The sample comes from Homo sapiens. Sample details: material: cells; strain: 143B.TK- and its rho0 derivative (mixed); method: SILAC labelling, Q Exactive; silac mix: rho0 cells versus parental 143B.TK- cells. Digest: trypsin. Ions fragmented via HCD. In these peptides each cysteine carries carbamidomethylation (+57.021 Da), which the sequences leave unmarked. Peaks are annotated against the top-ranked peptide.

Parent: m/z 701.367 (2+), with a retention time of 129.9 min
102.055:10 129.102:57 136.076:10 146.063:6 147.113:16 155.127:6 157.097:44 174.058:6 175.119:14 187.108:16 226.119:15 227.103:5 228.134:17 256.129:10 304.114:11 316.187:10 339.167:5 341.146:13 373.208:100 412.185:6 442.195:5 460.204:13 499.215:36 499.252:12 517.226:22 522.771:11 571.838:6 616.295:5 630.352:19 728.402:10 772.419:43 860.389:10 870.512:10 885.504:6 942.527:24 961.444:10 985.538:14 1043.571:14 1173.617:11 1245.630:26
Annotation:
y1 +K	147.113
y3 +PE	373.208
y6 +GTV	630.352
y8 +AA	772.419
y9 +L	885.504
y10 +G	942.527
y11 +T	1043.571
y13 +SD	1245.630
b1 +[Carbamyl]-I	157.097
b4 +SDT	460.204
b5 +G	517.226
b2-H2O	226.119
b3-H2O	341.146
b4-H2O	442.195
b5-H2O	499.215
a1	129.102
internal PE	227.103
internal SDT	304.114
imm. E	102.055
Plausible peptides:
#1 [Carbamyl]-ISDTGLAAGTVPEK | 99%
Elemental formula: C59H100N16O23 | Protein's organism: Homo sapiens | Stretches of unproven order: S2-D3, G9-V11, P12-E13